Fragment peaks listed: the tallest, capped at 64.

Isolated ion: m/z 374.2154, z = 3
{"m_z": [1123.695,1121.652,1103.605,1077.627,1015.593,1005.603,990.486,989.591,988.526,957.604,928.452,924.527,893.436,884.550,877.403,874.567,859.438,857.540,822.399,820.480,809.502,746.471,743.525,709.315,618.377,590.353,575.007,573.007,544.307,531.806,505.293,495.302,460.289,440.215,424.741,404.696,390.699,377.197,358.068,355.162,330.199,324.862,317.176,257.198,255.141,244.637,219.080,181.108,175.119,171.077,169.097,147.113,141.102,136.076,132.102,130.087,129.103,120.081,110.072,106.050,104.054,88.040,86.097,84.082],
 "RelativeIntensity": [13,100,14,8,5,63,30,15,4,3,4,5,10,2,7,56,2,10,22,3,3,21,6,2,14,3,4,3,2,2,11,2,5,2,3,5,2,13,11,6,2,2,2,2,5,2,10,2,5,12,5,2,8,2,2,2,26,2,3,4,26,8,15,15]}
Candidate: DMKKLKARM, 0.99
PTMs: none
Calculated monoisotopic mass: 1119.6257 Da
Share of listed intensity explained: 40%
Cleavages seen: 6 of 8
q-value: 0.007
From protein: Interleukin-32 (IL32, P24001)
Protein positions: 10-18
Ion assignments:
| m/z | ion |
|---|---|
| 84.08 | immonium K-NH3 |
| 86.10 | immonium L/I |
| 88.04 | a1 |
| 104.05 | immonium M |
| 219.08 | a2 |
| 244.64 | y4-NH3++ |
| 377.20 | y3 |
| 505.29 | y4 |
| 618.38 | y5 |
| 746.47 | y6 |
| 857.54 | y7-NH3 |
| 874.57 | y7 |
| 1005.60 | y8 |

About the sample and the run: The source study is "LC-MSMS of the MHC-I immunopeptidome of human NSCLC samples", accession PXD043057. Material from Homo sapiens was analysed. The sample: material: lung tumor tissue; clinical group: non-small cell lung carcinoma; extract: MHC class I immunoprecipitation (W6/32), eluted peptides. Enzyme field: none; sample not digested. Which instrument? orbitrap.